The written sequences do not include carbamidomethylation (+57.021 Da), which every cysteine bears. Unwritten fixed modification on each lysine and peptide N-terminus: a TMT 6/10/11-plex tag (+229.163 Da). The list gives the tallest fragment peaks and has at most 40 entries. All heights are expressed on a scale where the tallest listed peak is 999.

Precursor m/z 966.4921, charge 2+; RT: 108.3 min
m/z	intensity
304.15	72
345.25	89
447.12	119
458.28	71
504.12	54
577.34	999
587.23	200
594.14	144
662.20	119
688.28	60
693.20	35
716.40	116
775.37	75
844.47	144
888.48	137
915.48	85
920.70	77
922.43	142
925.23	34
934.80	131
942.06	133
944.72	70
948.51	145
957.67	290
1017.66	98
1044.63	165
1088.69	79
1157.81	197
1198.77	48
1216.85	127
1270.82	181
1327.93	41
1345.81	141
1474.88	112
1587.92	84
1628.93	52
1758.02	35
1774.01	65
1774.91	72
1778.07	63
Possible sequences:
  DLEEQAELLGTAEER 0.99
Modified residues: only the fixed ones
Theoretical neutral mass: 1930.9687 Da
Precursor error: +0.5 ppm
Explained intensity: 54%
Bond coverage: 12 of 14
Protein match: Phospholipase B-like (PAPYR_3285, A0ABQ8UTF2)
Protein positions: 10-24
Taxon: Paratrimastix pyriformis
Neutral mass: 1930.970 Da
Stretches of unproven order: G10-T11, A12-E13
Matched peaks: 304.15: y2 | 504.12: y4 | 662.20: y6 | 775.37: y7 | 888.48: y8 | 1017.66: y9 | 1088.69: y10 | 1216.85: y11 | 1345.81: y12 | 1474.88: y13 | 1587.92: y14 | 345.25: b1 | 458.28: b2 | 716.40: b4 | 844.47: b5 | 915.48: b6 | 1044.63: b7 | 1157.81: b8 | 1270.82: b9 | 1628.93: b13 | 1758.02: b14 | 1198.77: y11-H2O | 587.23: b3 or y5-H2O | 957.67: p-H2O^2+

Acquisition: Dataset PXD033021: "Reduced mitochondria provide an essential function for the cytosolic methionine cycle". The sample was obtained from Paratrimastix pyriformis. Conditions of this sample: material: cells; tmt channels: differential centrifugation subcellular fractions (LOPIT). Proteolysis was carried out with trypsin. The mass spectrometer used was Orbitrap Fusion, with CID as the fragmentation method. Low-resolution MS/MS; allow 0.5 m/z on fragment masses.